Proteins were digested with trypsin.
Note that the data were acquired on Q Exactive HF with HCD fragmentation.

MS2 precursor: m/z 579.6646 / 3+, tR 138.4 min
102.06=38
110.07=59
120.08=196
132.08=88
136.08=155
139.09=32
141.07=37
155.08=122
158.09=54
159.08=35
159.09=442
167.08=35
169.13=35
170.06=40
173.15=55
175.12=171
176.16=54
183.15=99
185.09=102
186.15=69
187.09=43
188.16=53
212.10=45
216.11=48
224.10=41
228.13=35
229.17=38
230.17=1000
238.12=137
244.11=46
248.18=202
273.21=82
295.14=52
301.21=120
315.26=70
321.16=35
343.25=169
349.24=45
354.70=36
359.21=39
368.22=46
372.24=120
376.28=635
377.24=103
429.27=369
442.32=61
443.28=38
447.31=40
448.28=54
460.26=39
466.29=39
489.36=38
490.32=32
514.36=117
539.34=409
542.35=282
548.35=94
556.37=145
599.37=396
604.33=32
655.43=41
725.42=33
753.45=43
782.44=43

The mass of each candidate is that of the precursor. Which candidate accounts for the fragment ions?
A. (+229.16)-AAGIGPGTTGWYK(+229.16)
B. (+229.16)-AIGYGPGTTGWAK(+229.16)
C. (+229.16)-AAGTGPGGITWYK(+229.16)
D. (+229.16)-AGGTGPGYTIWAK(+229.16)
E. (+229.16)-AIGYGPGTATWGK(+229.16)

Choice A, (+229.16)-AAGIGPGTTGWYK(+229.16).

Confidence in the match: 0.99
Annotated peaks: imm. Y = 136.08, int(GT-H2O) = 141.07, int(GP) = 155.08, int(GT) = 159.08, imm. W = 159.09, int(GPG) = 212.10, int(GW-CO) = 216.11, int(GIG) = 228.13, whole tag = 230.17, int(GW) = 244.11, a1 = 273.21, b1 = 301.21, y3-NH3²⁺ = 354.70, b2 = 372.24, y1 = 376.28, b3 = 429.27, a4 = 514.36, y2 = 539.34, b4 = 542.35, b5 = 599.37, y3 = 725.42, b7 = 753.45, y4 = 782.44